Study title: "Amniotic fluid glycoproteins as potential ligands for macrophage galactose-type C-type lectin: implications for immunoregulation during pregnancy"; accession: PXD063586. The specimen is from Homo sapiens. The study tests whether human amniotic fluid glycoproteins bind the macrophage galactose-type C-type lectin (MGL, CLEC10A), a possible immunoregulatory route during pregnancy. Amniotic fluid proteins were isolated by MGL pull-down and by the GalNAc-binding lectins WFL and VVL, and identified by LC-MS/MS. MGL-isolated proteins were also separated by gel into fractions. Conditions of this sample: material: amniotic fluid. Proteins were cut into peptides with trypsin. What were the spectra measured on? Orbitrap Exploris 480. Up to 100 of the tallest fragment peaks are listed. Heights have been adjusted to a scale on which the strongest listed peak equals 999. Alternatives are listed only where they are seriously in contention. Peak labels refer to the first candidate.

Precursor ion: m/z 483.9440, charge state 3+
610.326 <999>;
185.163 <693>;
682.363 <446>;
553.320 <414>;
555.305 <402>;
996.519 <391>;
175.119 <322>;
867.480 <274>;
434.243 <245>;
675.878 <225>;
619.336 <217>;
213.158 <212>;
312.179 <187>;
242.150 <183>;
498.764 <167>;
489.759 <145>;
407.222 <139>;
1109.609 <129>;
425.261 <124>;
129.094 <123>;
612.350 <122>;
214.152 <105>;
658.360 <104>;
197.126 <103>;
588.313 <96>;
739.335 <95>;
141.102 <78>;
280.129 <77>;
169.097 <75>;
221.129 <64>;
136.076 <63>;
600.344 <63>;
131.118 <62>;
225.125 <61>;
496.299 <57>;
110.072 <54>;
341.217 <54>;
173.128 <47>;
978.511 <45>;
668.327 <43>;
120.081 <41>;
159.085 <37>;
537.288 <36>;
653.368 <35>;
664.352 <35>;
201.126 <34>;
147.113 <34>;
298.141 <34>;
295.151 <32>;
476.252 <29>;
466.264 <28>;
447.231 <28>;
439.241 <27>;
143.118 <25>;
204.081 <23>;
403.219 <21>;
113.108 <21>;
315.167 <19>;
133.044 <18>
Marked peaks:
175.119: y1 +R
312.179: y2 +H
425.261: y3 +I
496.299: y4 +A
553.320: y5 +G
682.363: y6 +E
867.480: y7 +K(cam)
434.243: y7^2+
996.519: y8 +E
498.764: y8^2+
1109.609: y9 +I
555.305: y9^2+
619.336: y10^2+ +Q
675.878: y11^2+ +L
213.158: b2 +VL
341.217: b3 +Q
295.151: y2-NH3
664.352: y6-H2O
978.511: y8-H2O
489.759: y8-H2O^2+
610.326: y10-H2O^2+
185.163: a2
242.150: int LQ
315.167: int EK(cam)
110.072: H immonium
Candidate: VLQIEK(cam)EGAIHR (90%)
Molecular formula: C63H108N20O19 | Backbone bonds with an ion: 11 of 11 | Observed mass: 1448.810 Da | Order taken from the database: none